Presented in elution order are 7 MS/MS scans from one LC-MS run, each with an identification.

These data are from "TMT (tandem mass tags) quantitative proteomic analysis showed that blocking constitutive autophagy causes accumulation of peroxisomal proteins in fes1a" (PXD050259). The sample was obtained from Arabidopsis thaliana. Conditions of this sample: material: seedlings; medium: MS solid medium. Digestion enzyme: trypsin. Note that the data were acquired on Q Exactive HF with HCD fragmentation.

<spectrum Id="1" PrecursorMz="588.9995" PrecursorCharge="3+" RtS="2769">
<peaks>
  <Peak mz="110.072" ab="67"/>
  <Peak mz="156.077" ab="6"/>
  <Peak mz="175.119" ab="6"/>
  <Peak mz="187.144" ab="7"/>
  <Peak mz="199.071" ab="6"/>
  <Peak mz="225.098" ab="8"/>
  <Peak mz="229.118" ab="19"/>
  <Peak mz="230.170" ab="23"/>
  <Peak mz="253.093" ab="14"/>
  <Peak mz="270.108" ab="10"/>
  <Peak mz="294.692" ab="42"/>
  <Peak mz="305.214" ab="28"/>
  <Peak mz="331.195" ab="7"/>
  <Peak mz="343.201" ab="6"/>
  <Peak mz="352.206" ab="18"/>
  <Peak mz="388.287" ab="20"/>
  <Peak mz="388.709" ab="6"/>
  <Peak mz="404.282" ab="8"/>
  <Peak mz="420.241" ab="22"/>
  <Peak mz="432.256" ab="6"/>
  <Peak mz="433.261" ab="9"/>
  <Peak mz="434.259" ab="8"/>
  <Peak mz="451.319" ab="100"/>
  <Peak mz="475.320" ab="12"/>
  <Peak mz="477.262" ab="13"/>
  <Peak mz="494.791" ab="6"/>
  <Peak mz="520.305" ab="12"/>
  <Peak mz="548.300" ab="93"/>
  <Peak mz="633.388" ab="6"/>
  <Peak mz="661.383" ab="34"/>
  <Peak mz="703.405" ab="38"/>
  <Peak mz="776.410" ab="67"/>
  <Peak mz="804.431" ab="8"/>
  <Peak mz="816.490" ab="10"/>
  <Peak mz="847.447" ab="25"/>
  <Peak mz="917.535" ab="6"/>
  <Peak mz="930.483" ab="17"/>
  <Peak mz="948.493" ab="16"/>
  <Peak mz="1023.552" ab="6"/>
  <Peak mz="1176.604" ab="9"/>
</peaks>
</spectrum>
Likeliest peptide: (+304.21)-DGAIDATIDHK(+304.21) at M+1
Certainty: secure, 99%
PTMs: a TMTpro tag on the N-terminus and a TMTpro tag on K11; Residues the ladder does not order: none
What each peak is:
y1	451.319
y2++	294.692
y3	703.405
y3++	352.206
y4	816.490
y5	917.535
y6++	494.791
b1	420.241
b2	477.262
b3	548.300
b4	661.383
b5	776.410
b6	847.447
b7	948.493
b9	1176.604
y3-H2O++	343.201
b7-H2O	930.483
a3	520.305
a4	633.388
int(DH-CO)	225.098
int(ID)	229.118
int(DH)	253.093
immonium H	110.072
cleaved tag	305.214

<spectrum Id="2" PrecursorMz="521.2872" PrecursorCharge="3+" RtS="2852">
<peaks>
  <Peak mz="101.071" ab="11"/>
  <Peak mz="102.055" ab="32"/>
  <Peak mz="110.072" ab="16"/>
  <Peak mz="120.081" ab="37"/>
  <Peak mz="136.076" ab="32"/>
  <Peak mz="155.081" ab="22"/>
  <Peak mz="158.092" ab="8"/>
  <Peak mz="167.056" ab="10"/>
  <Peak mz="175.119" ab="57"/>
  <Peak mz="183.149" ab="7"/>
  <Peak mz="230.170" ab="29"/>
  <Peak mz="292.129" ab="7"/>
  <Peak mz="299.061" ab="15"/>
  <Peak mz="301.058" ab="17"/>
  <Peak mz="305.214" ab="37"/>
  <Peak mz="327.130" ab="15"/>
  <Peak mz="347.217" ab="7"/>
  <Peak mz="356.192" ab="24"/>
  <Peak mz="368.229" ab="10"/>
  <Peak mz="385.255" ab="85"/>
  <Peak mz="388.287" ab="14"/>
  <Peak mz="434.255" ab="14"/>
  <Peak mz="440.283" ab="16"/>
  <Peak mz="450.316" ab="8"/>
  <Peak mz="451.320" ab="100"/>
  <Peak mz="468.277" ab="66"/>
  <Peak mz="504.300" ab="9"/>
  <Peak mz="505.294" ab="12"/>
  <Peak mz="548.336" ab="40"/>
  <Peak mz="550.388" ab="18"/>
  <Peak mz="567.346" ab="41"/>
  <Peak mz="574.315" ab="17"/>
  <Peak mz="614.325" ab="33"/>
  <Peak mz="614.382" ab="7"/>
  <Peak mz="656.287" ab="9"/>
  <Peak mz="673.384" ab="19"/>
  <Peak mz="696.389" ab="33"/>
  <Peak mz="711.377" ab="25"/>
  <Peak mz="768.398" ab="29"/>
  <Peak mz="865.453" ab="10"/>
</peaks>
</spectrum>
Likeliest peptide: (+304.21)-YVEPGPGGDPIR at M+1
Certainty: secure, 99%
PTMs: a TMTpro tag on the N-terminus; Residues the ladder does not order: G7-D9, P10-I11
What each peak is:
y1	175.119
y3	385.255
y6	614.325
y7	711.377
y7++	356.192
y8	768.398
y9	865.453
b1	468.277
b2	567.346
b3	696.389
y1-NH3	158.092
y3-NH3	368.229
a1	440.283
int(PG)	155.081
int(PGGD)	327.130
immonium E	102.055
immonium Y	136.076
cleaved tag	305.214

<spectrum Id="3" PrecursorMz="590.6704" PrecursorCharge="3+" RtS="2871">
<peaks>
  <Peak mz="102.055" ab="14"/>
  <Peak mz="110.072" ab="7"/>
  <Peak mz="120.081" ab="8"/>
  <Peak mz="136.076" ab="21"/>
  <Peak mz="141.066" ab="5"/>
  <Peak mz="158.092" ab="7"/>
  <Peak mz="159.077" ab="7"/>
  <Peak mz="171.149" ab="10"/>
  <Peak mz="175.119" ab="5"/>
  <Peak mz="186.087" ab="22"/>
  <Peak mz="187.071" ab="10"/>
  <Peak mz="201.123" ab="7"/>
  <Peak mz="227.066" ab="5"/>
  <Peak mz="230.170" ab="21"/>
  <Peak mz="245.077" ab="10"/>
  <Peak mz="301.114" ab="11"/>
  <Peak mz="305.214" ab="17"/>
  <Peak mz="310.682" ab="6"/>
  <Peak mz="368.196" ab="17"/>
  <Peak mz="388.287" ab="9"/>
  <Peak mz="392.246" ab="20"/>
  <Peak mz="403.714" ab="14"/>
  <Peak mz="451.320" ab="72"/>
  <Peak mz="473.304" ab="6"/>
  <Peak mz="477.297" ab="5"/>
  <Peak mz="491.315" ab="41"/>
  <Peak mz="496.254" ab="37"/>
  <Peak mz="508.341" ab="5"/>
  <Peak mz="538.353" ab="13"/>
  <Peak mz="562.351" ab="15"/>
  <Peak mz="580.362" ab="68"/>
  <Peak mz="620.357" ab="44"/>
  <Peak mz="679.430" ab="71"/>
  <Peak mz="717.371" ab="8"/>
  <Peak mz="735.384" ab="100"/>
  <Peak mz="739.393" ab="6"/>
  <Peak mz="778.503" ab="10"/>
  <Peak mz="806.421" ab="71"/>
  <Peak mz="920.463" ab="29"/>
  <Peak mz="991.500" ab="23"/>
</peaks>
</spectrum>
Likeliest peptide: (+304.21)-SVEDANAVVEK(+304.21) at M+1
Certainty: secure, 99%
PTMs: a TMTpro tag on the N-terminus and a TMTpro tag on K11; Residues the ladder does not order: none
What each peak is:
y1	451.320
y2	580.362
y3	679.430
y4	778.503
b1	392.246
b2	491.315
b3	620.357
b4	735.384
b5	806.421
b6	920.463
b7	991.500
y2-H2O	562.351
b2-H2O	473.304
b4-H2O	717.371
int(AN-CO)	158.092
int(DA-CO)	159.077
int(AN)	186.087
int(DA)	187.071
int(ED-H2O)	227.066
int(ED)	245.077
int(DAN)	301.114
immonium E	102.055
cleaved tag	305.214

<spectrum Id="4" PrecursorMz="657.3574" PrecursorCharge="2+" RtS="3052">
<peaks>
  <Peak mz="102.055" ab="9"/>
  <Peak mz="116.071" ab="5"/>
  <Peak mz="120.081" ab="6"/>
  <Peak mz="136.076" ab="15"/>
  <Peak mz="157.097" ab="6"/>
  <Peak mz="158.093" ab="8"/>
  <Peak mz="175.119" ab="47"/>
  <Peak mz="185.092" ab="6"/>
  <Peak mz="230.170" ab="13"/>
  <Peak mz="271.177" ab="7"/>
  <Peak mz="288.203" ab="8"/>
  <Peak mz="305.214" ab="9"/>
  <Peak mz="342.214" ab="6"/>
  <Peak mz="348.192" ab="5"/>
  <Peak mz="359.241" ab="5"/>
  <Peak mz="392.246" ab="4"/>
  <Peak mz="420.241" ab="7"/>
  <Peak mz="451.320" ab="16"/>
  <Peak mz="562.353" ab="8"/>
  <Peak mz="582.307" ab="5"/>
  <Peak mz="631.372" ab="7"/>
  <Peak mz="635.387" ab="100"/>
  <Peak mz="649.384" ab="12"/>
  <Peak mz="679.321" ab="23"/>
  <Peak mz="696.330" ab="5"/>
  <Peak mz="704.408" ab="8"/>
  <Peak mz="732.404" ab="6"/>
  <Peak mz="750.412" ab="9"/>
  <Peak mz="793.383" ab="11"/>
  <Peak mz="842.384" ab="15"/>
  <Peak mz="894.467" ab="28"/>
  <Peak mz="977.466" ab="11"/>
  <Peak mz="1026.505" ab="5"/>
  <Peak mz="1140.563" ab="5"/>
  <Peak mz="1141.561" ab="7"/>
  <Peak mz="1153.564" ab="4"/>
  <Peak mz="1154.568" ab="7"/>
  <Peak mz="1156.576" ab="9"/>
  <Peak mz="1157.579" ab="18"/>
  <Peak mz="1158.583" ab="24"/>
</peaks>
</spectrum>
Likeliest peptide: (+304.21)-DGSN(+0.98)YIALR
Certainty: secure, 99%
PTMs: a TMTpro tag on the N-terminus and deamidation on N4; Error: +4.2 ppm; Residues the ladder does not order: G2-S3
What each peak is:
y1	175.119
y2	288.203
y3	359.241
y5	635.387
y6	750.412
y8	894.467
b1	420.241
b4	679.321
b5	842.384
b7	1026.505
y1-NH3	158.093
y2-NH3	271.177
y3-NH3	342.214
a1	392.246
int(YIA)	348.192
immonium Y	136.076
cleaved tag	305.214

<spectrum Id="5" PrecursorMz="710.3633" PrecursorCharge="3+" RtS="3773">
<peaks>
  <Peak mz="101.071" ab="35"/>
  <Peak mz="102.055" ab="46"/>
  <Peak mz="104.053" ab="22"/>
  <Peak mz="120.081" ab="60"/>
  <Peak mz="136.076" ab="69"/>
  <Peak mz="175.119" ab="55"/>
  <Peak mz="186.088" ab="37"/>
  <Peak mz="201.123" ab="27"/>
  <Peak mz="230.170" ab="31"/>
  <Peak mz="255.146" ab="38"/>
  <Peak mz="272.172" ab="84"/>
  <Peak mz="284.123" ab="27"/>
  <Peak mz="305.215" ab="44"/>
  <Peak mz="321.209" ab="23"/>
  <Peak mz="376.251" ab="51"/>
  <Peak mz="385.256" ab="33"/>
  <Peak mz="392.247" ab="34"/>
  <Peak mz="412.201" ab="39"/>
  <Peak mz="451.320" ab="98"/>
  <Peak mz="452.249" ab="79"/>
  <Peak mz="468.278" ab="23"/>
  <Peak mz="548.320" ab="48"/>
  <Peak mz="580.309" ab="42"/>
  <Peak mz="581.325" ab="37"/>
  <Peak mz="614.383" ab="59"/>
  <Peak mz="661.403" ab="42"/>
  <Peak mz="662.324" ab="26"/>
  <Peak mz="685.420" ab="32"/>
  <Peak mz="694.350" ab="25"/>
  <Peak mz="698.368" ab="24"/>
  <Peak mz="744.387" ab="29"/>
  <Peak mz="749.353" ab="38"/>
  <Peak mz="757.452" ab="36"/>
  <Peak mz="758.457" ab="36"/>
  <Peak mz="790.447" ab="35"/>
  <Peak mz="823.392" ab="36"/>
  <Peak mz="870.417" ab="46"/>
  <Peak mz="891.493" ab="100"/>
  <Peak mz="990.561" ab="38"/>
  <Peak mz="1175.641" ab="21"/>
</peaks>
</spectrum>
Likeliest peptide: (+304.21)-M(+15.99)QNEEGQVTELYIPR at M+2
Certainty: secure, 99%
PTMs: a TMTpro tag on the N-terminus and oxidation on M1; Residues the ladder does not order: G6-Q7
What each peak is:
y1	175.119
y2	272.172
y3	385.256
y4	548.320
y5	661.403
y6	790.447
y7	891.493
y8	990.561
y10	1175.641
b1	452.249
b2	580.309
b3	694.350
b4	823.392
y2-NH3	255.146
int(GQ)	186.088
int(VT)	201.123
immonium Q	101.071
immonium E	102.055
immonium M	104.053
immonium Y	136.076
cleaved tag	305.215

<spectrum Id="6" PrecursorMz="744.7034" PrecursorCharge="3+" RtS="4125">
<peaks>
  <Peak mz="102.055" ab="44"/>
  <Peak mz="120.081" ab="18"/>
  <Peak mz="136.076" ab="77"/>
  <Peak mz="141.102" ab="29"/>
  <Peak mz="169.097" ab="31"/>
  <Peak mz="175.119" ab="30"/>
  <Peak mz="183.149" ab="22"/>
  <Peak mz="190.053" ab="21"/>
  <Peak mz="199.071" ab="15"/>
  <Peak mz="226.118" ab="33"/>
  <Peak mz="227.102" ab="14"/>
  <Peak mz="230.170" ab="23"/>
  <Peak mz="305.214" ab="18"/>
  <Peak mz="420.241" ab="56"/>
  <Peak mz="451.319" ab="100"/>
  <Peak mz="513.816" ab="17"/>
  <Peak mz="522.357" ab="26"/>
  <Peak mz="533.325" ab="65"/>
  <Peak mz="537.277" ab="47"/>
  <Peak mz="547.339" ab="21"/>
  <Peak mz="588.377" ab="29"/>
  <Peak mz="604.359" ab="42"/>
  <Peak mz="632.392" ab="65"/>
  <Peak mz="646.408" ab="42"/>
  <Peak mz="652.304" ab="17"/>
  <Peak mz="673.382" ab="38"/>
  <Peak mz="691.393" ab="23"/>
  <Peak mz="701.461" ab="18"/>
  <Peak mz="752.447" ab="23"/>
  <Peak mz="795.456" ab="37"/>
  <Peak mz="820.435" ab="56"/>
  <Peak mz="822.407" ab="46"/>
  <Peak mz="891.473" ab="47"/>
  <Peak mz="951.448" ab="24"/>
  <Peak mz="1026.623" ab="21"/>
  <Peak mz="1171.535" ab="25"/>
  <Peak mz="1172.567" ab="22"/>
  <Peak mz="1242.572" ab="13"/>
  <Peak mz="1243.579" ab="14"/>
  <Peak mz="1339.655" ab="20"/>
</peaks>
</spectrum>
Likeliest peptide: (+304.21)-DIASEAPAGYEGLDFQSR at M+2
Certainty: secure, 99%
PTMs: a TMTpro tag on the N-terminus; Residues the ladder does not order: G9-Y10, G12-L13, F15-S17
What each peak is:
y1	175.119
y4	537.277
y5	652.304
y7	822.407
y8	951.448
y10	1171.535
y11	1242.572
b1	420.241
b2	533.325
b3	604.359
b4	691.393
b5	820.435
b6	891.473
b4-H2O	673.382
int(AP-CO)	141.102
int(AP)	169.097
int(PAG)	226.118
immonium E	102.055
immonium F	120.081
immonium Y	136.076
cleaved tag	305.214
y11 M+1	1243.579

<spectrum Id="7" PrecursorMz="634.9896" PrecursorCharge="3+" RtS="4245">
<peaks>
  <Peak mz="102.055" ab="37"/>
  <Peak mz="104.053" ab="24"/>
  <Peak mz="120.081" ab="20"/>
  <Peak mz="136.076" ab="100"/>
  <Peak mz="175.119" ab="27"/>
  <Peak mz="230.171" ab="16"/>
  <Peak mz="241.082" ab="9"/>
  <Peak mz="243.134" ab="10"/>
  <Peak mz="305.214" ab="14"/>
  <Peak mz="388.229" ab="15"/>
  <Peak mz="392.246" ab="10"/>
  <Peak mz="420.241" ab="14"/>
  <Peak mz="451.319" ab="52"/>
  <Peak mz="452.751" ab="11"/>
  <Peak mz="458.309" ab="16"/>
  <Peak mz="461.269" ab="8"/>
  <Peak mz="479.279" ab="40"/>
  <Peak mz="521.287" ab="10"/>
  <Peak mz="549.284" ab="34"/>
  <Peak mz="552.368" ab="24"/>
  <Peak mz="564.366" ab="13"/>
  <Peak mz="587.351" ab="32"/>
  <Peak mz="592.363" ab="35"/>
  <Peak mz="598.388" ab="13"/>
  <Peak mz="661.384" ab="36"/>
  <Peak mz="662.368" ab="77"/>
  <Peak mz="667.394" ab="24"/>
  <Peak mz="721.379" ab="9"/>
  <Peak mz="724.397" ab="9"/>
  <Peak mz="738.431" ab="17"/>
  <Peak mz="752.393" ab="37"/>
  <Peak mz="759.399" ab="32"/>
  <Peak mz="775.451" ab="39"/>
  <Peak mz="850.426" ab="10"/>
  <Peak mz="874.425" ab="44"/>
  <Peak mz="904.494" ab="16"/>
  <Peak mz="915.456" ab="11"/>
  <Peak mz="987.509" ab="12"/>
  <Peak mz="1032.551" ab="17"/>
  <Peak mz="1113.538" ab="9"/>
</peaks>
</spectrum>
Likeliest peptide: (+304.21)-SSIC(+57.02)YIDGDEGILR at M+1
Certainty: secure, 99%
PTMs: a TMTpro tag on the N-terminus and carbamidomethylation on C4; Residues the ladder does not order: G8-D9, G11-L13
What each peak is:
y1	175.119
y4	458.309
y5	587.351
y7	759.399
y8	874.425
y9	987.509
b1	392.246
b2	479.279
b3	592.363
b4	752.393
b5	915.456
b2-H2O	461.269
a3	564.366
a4	724.397
immonium E	102.055
immonium Y	136.076
cleaved tag	305.214